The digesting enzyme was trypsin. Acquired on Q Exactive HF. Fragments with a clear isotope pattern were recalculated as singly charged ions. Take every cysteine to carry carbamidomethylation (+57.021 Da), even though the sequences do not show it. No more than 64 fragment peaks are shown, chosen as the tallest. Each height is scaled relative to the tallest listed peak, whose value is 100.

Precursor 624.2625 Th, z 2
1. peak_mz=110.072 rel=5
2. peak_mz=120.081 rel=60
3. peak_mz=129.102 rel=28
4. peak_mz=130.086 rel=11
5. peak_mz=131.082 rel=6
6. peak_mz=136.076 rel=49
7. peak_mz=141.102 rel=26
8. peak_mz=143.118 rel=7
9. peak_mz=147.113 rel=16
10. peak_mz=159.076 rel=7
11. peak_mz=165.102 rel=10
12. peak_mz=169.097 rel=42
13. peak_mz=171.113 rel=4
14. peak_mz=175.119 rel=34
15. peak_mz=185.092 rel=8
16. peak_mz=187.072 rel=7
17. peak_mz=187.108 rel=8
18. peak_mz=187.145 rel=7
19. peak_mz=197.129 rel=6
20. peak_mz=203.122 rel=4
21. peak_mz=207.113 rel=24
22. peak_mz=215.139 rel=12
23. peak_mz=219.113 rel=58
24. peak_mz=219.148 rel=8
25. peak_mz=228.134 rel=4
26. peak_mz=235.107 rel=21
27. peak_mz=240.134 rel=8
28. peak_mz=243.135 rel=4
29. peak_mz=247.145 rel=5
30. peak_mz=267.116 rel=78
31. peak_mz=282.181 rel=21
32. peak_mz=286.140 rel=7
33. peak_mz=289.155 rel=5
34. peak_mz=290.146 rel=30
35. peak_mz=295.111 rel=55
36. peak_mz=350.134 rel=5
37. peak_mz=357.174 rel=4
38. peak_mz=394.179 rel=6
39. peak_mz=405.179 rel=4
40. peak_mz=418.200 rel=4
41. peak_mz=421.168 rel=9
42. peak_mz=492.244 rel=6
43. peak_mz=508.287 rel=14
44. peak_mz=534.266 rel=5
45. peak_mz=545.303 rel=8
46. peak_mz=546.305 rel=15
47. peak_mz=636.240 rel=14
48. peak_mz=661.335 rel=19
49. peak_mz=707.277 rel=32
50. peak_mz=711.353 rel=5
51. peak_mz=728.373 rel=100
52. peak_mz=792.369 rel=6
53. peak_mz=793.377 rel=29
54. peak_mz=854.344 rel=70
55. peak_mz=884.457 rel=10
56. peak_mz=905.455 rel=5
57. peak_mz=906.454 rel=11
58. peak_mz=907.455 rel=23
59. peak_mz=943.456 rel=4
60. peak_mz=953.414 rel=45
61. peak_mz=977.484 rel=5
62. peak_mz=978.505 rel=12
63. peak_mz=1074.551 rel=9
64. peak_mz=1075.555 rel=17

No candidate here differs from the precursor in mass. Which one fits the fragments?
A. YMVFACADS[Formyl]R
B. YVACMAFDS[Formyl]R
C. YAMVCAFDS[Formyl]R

YMVFACADS[Formyl]R, choice A. Count the b and y ions that match: 8 for A, 3 for B and 4 for C.

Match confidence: fairly high
Assignments:
mz,ion
120.081,immonium F
136.076,immonium Y
159.076,int. AD-CO
175.119,y1+
187.072,int. AD
219.113,int. FA
219.148,int. VF-CO
247.145,int. VF
267.116,a2+
290.146,y2+
295.111,b2+
394.179,b3+
636.240,y5+
707.277,y6+
854.344,y7+
953.414,y8+